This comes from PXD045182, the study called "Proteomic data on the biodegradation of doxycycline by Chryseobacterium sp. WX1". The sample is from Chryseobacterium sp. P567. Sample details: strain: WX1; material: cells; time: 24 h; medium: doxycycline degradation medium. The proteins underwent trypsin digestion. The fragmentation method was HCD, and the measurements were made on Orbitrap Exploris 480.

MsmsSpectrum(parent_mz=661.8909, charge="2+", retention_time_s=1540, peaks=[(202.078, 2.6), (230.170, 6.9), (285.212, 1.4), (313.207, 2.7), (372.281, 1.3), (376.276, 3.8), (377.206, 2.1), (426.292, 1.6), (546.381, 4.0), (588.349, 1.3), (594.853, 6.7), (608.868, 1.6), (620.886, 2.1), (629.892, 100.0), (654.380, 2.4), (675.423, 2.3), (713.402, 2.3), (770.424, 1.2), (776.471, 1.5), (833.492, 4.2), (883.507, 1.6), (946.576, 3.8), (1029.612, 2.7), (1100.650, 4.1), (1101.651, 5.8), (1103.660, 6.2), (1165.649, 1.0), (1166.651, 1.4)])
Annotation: y1+ 376.276; y3+ 546.381; y4+ 675.423; y5+ 776.471; y6+ 833.492; y7+ 946.576; b1+ 377.206; b2-CH4SO+ 426.292; b5-CH4SO+ 713.402; b6-CH4SO+ 770.424; b7-CH4SO+ 883.507; prec-CH4SO++ 629.892; cleaved tag 230.170
ID: [TMT6plex]-M[Oxidation]LGTEGLK[TMT6plex]
Conf.: 0.90
Runners-up: n/a
Modified residues: a TMT 6/10/11-plex tag on the N-terminus, oxidation on M1 and a TMT 6/10/11-plex tag on K8 | Elemental formula: C52[13C]8H105N11[15N]2O17S | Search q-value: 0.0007 | Observed mass: 1321.767 Da | Order taken from the database: G6-L7